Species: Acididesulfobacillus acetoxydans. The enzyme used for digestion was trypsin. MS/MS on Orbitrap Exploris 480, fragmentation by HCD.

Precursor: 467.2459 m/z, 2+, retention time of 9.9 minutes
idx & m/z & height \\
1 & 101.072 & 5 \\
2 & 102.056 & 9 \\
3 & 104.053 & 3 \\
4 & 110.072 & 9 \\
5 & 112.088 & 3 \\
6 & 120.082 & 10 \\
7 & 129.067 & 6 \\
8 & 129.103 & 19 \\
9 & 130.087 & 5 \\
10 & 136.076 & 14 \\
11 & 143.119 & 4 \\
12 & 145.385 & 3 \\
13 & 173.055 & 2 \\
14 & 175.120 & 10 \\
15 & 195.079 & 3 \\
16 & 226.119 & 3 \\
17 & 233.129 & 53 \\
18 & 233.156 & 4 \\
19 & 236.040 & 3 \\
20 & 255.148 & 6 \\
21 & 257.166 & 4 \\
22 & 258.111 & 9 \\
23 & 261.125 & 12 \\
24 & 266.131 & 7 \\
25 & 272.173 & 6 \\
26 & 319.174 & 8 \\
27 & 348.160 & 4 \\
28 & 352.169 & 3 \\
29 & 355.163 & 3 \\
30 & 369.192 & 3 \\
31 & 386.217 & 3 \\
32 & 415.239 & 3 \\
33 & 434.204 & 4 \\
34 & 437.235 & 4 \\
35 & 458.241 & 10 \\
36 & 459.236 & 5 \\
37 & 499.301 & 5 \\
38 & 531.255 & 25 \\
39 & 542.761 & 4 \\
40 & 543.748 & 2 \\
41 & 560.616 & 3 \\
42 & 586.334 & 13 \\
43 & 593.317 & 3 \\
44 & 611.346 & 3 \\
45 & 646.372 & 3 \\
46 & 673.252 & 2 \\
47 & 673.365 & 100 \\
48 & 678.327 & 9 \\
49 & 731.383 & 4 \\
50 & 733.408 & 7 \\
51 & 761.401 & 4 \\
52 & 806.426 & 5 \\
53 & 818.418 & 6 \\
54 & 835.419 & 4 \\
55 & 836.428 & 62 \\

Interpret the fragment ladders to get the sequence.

A precursor at m/z 467.2459 with charge 2+ means a neutral mass of 932.477 Da.

Reading from the C-terminal end, the y series starts at water plus a proton (19.018):
y1 175.120: +156.102 = R
y2 272.173: +97.053 = P
y3 386.217: +114.044 = N
y4 499.301: +113.084 = L/I
y5 586.334: +87.033 = S
y6 673.365: +87.031 = S
y7 836.428: +163.063 = Y
Step from the last y ion to MH+: 97.06 = P

b series from the N-terminal end, starting value H+ (1.007):
b2 261.125: +260.118 = a mass that would fit L/I + M(+15.99), or P + Y
b3 348.160: +87.035 = S

This spectrum was matched to PYSSLNPR, which has a computed mass of 932.472 Da. The steps do not tell L from I, so the letters chosen there are not shown by the ladders.

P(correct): 99%
Peak identities: 175.120 y(1), 272.173 y(2), 386.217 y(3), 499.301 y(4), 586.334 y(5), 673.365 y(6), 836.428 y(7), 261.125 b(2), 348.160 b(3), 255.148 y(2)-NH3, 369.192 y(3)-NH3, 818.418 y(7)-H2O, 233.129 a(2), 458.241 parent-H2O++, 112.088 imm. R-NH3, 136.076 imm. Y